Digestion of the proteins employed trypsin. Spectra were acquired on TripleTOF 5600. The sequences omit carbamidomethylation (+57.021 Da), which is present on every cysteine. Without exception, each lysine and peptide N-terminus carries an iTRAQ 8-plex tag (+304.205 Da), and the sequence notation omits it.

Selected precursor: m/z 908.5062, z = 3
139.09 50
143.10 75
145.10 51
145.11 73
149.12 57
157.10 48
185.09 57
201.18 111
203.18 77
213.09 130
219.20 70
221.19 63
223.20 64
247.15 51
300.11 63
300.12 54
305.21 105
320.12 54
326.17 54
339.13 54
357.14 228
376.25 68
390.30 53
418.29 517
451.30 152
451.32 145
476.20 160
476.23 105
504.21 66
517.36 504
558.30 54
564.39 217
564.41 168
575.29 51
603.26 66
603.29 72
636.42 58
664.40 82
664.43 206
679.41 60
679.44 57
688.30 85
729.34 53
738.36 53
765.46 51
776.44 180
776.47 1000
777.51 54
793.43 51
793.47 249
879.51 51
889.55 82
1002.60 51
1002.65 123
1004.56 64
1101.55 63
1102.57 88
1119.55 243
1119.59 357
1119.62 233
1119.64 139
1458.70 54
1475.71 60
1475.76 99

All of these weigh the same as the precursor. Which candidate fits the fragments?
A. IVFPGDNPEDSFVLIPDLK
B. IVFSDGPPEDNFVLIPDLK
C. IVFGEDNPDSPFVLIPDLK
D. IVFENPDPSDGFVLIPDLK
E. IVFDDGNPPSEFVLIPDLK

IVFENPDPSDGFVLIPDLK, option D.

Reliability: 0.99
Identified fragments: 776.47 -> y4, 418.29 -> b1, 517.36 -> b2, 1119.59 -> b7, 793.47 -> b4, 357.14 -> internal PSDG, 564.39 -> y2, 664.43 -> b3, 451.32 -> y1, 213.09 -> internal PD, 1002.65 -> y6, 305.21 -> intact tag, 1102.57 -> b7-NH3, 889.55 -> y5, 504.21 -> internal PSDGF, 1004.56 -> b6, 1475.71 -> b11, 636.42 -> a3, 185.09 -> internal PS, 679.44 -> y3, 1458.70 -> b11-NH3, 390.30 -> a1